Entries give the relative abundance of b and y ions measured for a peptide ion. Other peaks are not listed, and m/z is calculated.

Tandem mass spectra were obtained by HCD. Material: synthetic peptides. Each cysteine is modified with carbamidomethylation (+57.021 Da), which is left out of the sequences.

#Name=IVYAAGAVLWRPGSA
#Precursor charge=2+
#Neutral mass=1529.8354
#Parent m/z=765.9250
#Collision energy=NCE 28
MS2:
213.160 = 519 [b2+]
331.161 = 440 [y4+]
376.223 = 370 [b3+]
447.260 = 240 [b4+]
487.262 = 430 [y5+]
518.297 = 120 [b5+]
575.319 = 100 [b6+]
646.356 = 280 [b7+]
673.342 = 679 [y6+]
745.424 = 220 [b8+]
786.426 = 679 [y7+]
858.508 = 150 [b9+]
885.494 = 599 [y8+]
956.531 = 290 [y9+]
1013.553 = 999 [y10+]
1084.590 = 519 [y11+]
1155.627 = 320 [y12+]
1200.689 = 270 [b11+]
1318.690 = 290 [y13+]

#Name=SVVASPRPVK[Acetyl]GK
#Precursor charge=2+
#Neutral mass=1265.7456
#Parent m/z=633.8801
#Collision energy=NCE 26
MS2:
147.113 = 180 [y1+]
187.108 = 569 [b2+]
204.134 = 100 [y2+]
286.176 = 320 [b3+]
357.213 = 90 [b4+]
374.240 = 80 [y3+]
412.261 = 719 [y7++]
444.245 = 50 [b5+]
455.777 = 170 [y8++]
491.296 = 280 [y9++]
540.830 = 999 [y10++]
823.515 = 410 [y7+]
893.520 = 80 [b9+]
910.547 = 370 [y8+]
981.584 = 579 [y9+]
1063.626 = 210 [b10+]
1080.652 = 320 [y10+]

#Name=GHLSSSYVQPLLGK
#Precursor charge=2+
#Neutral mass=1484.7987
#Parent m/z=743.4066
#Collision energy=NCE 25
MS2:
147.113 = 60 [y1+]
195.088 = 999 [b2+]
204.134 = 260 [y2+]
308.172 = 679 [b3+]
317.218 = 140 [y3+]
395.204 = 190 [b4+]
416.203 = 20 [b8++]
430.302 = 20 [y4+]
480.233 = 20 [b9++]
482.236 = 80 [b5+]
527.355 = 619 [y5+]
528.759 = 80 [b10++]
569.268 = 70 [b6+]
585.301 = 50 [b11++]
641.843 = 40 [b12++]
655.414 = 120 [y6+]
714.896 = 110 [y13++]
732.331 = 90 [b7+]
754.482 = 140 [y7+]
831.400 = 200 [b8+]
917.545 = 150 [y8+]
959.458 = 410 [b9+]
1004.578 = 190 [y9+]
1091.609 = 330 [y10+]
1169.595 = 110 [b11+]
1178.642 = 949 [y11+]
1282.679 = 200 [b12+]
1291.726 = 719 [y12+]
1339.700 = 20 [b13+]

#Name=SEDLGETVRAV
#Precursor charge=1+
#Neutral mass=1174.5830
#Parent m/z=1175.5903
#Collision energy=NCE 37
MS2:
217.082 = 210 [b2+]
332.109 = 909 [b3+]
345.224 = 190 [y3+]
444.293 = 130 [y4+]
445.193 = 130 [b4+]
502.214 = 70 [b5+]
545.341 = 250 [y5+]
631.257 = 80 [b6+]
731.405 = 90 [y7+]
844.489 = 999 [y8+]
959.516 = 190 [y9+]
987.474 = 170 [b9+]

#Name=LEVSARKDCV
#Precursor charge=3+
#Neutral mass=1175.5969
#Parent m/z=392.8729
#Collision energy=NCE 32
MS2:
118.086 = 40 [y1+]
243.134 = 140 [b2+]
278.117 = 130 [y2+]
374.692 = 30 [y6++]
418.208 = 539 [y7++]
467.742 = 420 [y8++]
521.239 = 50 [y4+]
532.264 = 170 [y9++]
677.340 = 60 [y5+]
748.377 = 170 [y6+]
835.409 = 999 [y7+]
934.477 = 40 [y8+]

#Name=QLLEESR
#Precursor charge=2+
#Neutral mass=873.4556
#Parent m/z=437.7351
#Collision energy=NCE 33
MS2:
175.119 = 140 [y1+]
242.150 = 70 [b2+]
262.151 = 609 [y2+]
317.164 = 50 [y5++]
355.234 = 30 [b3+]
391.194 = 500 [y3+]
520.236 = 819 [y4+]
633.320 = 999 [y5+]
746.404 = 100 [y6+]

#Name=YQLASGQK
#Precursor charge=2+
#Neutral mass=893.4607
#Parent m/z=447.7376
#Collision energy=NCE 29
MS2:
147.113 = 30 [y1+]
275.171 = 30 [y2+]
292.129 = 380 [b2+]
332.193 = 70 [y3+]
405.213 = 30 [b3+]
419.225 = 200 [y4+]
490.262 = 380 [y5+]
603.346 = 999 [y6+]
731.405 = 150 [y7+]

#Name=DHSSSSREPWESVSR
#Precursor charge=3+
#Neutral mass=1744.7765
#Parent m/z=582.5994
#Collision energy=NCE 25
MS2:
175.119 = 10 [y1+]
253.093 = 410 [b2+]
340.125 = 60 [b3+]
430.717 = 20 [y7++]
443.686 = 30 [b8++]
448.251 = 30 [y4+]
585.252 = 20 [b10++]
616.805 = 30 [y10++]
649.773 = 20 [b11++]
660.321 = 70 [y11++]
703.837 = 300 [y12++]
747.353 = 999 [y13++]
860.426 = 30 [y7+]

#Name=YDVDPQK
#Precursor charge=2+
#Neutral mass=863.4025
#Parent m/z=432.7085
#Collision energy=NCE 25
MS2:
147.113 = 70 [y1+]
244.129 = 20 [y4++]
275.171 = 30 [y2+]
279.098 = 649 [b2+]
372.224 = 999 [y3+]
378.166 = 60 [b3+]
487.251 = 260 [y4+]
493.193 = 140 [b4+]
586.320 = 869 [y5+]
701.346 = 979 [y6+]
718.304 = 20 [b6+]